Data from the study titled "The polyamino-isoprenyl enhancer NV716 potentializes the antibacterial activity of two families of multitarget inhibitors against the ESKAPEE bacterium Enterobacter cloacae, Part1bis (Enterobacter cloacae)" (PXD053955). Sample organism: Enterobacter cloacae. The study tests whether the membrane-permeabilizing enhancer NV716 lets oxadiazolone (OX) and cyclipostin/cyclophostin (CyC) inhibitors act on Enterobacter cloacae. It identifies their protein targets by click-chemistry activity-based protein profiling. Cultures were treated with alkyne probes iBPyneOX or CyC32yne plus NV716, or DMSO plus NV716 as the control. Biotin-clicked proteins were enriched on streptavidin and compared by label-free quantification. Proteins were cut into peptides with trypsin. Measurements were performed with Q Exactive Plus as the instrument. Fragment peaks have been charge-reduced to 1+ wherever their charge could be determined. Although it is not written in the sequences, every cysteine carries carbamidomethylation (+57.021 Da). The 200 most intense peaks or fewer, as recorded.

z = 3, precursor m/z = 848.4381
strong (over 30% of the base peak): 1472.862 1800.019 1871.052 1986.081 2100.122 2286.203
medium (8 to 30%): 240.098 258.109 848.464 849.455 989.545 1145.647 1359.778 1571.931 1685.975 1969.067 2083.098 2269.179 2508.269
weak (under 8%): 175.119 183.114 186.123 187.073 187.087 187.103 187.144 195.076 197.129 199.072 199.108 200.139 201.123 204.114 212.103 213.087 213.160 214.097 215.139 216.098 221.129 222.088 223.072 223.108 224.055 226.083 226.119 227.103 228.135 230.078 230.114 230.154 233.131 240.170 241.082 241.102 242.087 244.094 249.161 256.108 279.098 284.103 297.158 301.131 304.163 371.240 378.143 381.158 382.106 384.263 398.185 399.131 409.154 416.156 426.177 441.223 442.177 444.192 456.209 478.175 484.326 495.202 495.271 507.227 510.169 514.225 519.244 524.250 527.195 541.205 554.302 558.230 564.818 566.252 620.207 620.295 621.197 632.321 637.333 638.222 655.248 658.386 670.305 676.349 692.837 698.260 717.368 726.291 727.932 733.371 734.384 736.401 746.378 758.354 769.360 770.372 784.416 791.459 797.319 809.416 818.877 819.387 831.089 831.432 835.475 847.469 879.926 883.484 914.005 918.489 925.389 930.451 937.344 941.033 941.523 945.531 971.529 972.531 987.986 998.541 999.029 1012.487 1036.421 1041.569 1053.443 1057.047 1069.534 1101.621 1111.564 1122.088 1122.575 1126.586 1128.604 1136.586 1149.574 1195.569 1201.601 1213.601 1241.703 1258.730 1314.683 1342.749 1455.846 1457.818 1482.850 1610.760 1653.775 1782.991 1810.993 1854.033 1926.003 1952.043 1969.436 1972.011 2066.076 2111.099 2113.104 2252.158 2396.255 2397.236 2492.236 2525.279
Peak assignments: y1 +R = 175.119, y2 +E = 304.163, y4 +GY = 524.250, y5 +I = 637.333, y6 +V = 736.401, y7 +V = 835.475, y9 +PG = 989.545, y9^2+ = 495.271, y10 +R = 1145.647, y11 +L = 1258.730, y12 +T = 1359.778, y13 +L = 1472.862, y14 +V = 1571.931, y15 +N = 1685.975, y16 +N = 1800.019, y17 +A = 1871.052, y18 +D = 1986.081, y19 +N = 2100.122, y20 +W = 2286.203, b2 +EQ = 258.109, b3 +W = 444.192, b4 +N = 558.230, y9-18 = 971.529, y10-17^2+ = 564.818, y11-17 = 1241.703, y12-17 = 1342.749, y13-17 = 1455.846, y13-18^2+ = 727.932, y16-17 = 1782.991, y17-17 = 1854.033, y18-17 = 1969.067, y19-17 = 2083.098, y19-18^2+ = 1041.569, y20-17 = 2269.179, y21-18 = 2396.255, b2-18 = 240.098, b2-17 = 241.082, b3-18 = 426.177, b4-17 = 541.205, b5-18 = 655.248, b6-18 = 726.291, b9-18 = 1053.443, a2 = 230.114, internal DA = 187.073, internal LT-28 = 187.144, internal LT-18 = 197.129, internal VL = 213.160, internal LT = 215.139, internal ND = 230.078, internal WN = 301.131, internal TLR = 371.240, internal WND = 416.156, internal LTLR = 484.326, b2-18 isotope = 241.102, b2-17 isotope = 242.087
Suggested sequence: EQWNDANNVLTLRPGVVIGYER [tentative]; else EQWNDANNVLTIRPGVVIGYER [tentative]
These differ only by I and L, which have the same mass.
Observed mass: 2542.292 Da